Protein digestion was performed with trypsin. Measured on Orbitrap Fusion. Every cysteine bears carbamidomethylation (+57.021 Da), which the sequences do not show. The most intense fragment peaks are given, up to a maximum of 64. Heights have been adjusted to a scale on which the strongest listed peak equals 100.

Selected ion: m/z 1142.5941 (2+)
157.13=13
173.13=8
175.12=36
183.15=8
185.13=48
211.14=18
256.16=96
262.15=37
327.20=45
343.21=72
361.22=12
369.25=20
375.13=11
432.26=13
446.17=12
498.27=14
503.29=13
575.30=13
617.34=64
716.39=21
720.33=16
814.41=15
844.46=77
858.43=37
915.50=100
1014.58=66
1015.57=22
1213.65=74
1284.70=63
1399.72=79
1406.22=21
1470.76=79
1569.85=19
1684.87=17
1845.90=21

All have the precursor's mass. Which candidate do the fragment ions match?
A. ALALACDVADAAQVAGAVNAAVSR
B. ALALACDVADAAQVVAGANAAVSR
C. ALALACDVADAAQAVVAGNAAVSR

A. Looking at matched b and y ions, we get 20 for A, 18 for B and 18 for C.

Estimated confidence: 0.99
Annotation: 915.50 y10, 256.16 b3, 1399.72 y15, 1470.76 y16, 844.46 y9, 1213.65 y13, 343.21 y3-H2O, 1014.58 y11, 617.34 y6, 1284.70 y14, 185.13 b2, 262.15 y2, 175.12 y1, 716.39 y7, 369.25 b4, 1569.85 y17, 1684.87 y18, 814.41 b8, 157.13 a2, 432.26 y4, 503.29 y5, 361.22 y3, 375.13 int. CDV